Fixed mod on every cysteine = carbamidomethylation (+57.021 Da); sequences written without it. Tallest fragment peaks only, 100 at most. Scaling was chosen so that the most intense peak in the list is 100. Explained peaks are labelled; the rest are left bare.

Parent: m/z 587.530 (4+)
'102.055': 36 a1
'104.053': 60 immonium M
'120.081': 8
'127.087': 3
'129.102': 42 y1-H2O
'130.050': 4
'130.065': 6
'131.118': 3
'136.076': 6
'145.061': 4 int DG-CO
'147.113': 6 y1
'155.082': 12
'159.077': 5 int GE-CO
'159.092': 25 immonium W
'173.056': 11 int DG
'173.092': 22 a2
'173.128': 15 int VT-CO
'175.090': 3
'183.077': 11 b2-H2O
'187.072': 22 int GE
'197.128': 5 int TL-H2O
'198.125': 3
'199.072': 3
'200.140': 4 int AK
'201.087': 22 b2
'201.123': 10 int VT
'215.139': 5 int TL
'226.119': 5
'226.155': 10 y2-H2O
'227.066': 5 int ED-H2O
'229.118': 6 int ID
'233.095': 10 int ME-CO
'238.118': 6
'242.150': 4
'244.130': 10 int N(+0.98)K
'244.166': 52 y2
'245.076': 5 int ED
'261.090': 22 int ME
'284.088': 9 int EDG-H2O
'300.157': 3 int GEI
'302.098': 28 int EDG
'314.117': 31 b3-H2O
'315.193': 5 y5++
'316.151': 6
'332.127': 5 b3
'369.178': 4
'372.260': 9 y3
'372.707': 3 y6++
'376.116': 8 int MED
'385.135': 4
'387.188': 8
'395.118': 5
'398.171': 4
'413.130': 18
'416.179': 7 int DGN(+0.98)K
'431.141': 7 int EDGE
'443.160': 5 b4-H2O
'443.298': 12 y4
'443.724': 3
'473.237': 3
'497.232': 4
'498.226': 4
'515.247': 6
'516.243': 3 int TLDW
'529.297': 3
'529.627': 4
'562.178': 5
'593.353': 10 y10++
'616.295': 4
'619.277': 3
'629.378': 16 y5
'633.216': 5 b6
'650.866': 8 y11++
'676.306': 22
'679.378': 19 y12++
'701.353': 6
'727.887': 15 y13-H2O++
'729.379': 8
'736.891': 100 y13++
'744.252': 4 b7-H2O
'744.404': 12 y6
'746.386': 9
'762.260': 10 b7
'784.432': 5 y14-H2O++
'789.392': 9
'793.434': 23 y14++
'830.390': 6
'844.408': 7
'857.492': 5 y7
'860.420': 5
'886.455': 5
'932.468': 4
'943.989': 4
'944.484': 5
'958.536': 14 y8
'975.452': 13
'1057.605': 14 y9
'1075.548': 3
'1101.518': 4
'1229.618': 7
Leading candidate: EAMEDGEIDGN(+0.98)KVTLDWAKPK - high
Mods: deamidation on N11
Molecular formula: C101H159N25O37S
Intensity explained: 75%
Backbone bonds with an ion: 17 of 20
Neutral mass: 2346.091 Da

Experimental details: Source species: Homo sapiens. The digesting enzyme was trypsin. Tandem mass spectra were obtained by HCD.